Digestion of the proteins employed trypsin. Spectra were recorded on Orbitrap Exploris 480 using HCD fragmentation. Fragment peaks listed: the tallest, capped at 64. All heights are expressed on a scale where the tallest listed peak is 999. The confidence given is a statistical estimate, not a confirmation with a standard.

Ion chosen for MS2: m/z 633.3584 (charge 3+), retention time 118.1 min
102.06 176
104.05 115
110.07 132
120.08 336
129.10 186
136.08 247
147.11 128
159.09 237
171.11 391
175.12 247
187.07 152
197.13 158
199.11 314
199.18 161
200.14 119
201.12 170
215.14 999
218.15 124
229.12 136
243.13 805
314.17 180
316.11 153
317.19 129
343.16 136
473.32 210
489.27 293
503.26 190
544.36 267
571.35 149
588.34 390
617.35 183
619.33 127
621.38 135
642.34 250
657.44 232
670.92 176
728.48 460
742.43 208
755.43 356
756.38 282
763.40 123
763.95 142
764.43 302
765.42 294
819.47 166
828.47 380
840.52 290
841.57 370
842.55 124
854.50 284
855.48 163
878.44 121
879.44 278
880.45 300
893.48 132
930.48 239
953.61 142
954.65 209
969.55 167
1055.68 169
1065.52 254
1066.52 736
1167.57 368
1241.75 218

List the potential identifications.
LEEGEVDATLLALAGLKR
Assignment confidence: 0.99
Close rivals: -

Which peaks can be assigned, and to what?
ion	m/z
imm E	102.06
y1+	175.12
y3-NH3++	200.14
a2+	215.14
b2+	243.13
internal-EEG	316.11
y4+	473.32
y5+	544.36
y12++	621.38
y6+	657.44
y13++	670.92
y7+	728.48
y15-NH3++	755.43
y15++	763.95
y16-H2O++	819.47
y16++	828.47
y8+	841.57
y9+	954.65
y10+	1055.68
y12+	1241.75
Probable co-eluting peptide: IKADDVIVIDNLVAAEAK, charge 3, m/z 633.03; its peaks: y1+ 147.11, y2+ 218.15, y5+ 489.27, y6+ 588.34, b6+ 642.34, b8+ 854.50